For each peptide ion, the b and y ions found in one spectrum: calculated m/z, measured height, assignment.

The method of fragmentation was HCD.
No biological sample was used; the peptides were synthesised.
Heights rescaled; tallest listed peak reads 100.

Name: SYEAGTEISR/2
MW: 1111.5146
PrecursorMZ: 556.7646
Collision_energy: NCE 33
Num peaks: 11
175.119 7 y1
251.103 61 b2
262.151 12 y2
375.235 16 y3
380.145 21 b3
451.182 3 b4
504.278 14 y4
605.325 14 y5
662.347 73 y6
733.384 97 y7
862.427 100 y8

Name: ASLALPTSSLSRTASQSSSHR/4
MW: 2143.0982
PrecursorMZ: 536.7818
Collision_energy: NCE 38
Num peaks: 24
159.076 10 b2
175.119 30 y1
200.109 2 y3++
272.160 23 b3
312.178 4 y2
343.198 15 b4
399.210 5 y3
486.242 6 y4
558.779 3 y10++
563.615 12 y16+++
573.274 11 y5
601.310 2 y17+++
602.295 16 y11++
658.837 11 y12++
701.333 4 y6
702.353 32 y13++
745.869 100 y14++
788.365 12 y7
796.393 95 y15++
844.919 45 y16++
859.402 2 y8
901.461 5 y17++
936.980 2 y18++
960.449 7 y9

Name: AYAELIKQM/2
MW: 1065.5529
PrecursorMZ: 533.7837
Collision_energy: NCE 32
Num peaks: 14
150.058 14 y1
235.108 100 b2
278.117 30 y2
306.145 33 b3
406.212 78 y3
416.733 3 y7++
435.187 15 b4
519.296 29 y4
548.271 16 b5
632.380 27 y5
661.356 3 b6
761.423 21 y6
832.460 45 y7
917.509 6 b8

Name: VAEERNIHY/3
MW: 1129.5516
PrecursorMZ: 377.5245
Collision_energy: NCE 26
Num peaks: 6
171.113 4 b2
182.081 3 y1
319.140 7 y2
416.209 8 y6++
480.730 25 y7++
516.249 100 y8++

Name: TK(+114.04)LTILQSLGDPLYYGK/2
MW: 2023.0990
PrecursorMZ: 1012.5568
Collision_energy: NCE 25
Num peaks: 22
147.113 8 y1
204.134 25 y2
344.193 35 b2
367.198 42 y3
457.277 38 b3
530.261 16 y4
558.325 21 b4
671.409 57 b5
740.398 100 y6
784.493 38 b6
912.446 32 y8
999.583 11 b8
1025.530 21 y9
1112.562 53 y10
1169.689 14 b10
1240.621 39 y11
1284.716 26 b11
1353.705 79 y12
1466.789 24 y13
1567.837 31 y14
1657.916 10 b14
1680.921 21 y15

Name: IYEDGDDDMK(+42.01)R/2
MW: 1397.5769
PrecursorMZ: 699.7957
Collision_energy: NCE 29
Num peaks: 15
175.119 10 y1
277.155 39 b2
345.224 6 y2
406.197 6 b3
476.265 15 y3
521.224 2 b4
561.722 2 y9++
591.292 15 y4
643.254 10 y10++
706.319 20 y5
821.346 8 y6
878.367 44 y7
993.394 71 y8
1122.437 100 y9
1285.500 26 y10